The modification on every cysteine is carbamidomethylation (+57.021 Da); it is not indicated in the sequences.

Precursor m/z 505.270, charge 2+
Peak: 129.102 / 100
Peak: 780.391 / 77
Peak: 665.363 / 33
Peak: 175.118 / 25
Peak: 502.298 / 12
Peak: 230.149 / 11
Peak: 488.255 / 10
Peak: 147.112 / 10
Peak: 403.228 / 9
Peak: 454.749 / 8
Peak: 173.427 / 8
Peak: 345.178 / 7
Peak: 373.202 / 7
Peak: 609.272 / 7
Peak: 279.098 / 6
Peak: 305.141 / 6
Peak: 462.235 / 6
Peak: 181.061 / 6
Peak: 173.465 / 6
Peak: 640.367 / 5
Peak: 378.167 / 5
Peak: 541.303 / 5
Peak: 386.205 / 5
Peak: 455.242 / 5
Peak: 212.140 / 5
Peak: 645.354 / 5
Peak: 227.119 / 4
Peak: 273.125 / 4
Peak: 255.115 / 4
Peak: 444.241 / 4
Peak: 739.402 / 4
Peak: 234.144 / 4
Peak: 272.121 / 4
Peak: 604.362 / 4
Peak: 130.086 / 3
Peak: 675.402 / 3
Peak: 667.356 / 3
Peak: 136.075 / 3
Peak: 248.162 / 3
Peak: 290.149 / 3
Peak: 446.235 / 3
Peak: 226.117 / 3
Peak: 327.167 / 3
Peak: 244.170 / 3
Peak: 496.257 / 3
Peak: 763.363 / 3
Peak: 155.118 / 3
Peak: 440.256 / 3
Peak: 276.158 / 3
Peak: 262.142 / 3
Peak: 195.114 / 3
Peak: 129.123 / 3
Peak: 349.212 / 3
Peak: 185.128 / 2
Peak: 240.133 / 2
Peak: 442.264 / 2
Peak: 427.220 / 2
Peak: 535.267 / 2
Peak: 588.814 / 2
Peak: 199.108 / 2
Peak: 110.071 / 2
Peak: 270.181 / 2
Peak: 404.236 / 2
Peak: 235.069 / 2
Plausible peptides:
- TKDYVIDR, 99%
Modifications: none
Theoretical neutral mass: 1008.5240 Da
Cleavages seen: 7 of 7
Protein: Outer membrane protein, OMP85 family (HMPREF0397_1768, D5REY3)
Protein positions: 298-305
Species: Fusobacterium nucleatum
Precursor neutral mass: 1008.525 Da
Order taken from the database: none
Peak annotations: 136.075 immonium Y, 175.118 y1, 212.140 b2-H2O, 230.149 b2, 279.098 internal-DY, 290.149 y2, 327.167 b3-H2O, 345.178 b3, 378.167 internal-DYV, 386.205 y3-NH3, 403.228 y3, 446.235 y7-NH3^2, 454.749 y7^2, 496.257 precursor-H2O^2, 502.298 y4, 665.363 y5, 763.363 y6-NH3, 780.391 y6

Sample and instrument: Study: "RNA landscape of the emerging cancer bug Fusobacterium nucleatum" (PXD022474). Species of origin: Fusobacterium nucleatum subsp. nucleatum ATCC 23726. Experimental condition: strain: ATCC 23726. Peptides were generated by digestion with trypsin. Instrument: Orbitrap Fusion; fragmentation: HCD.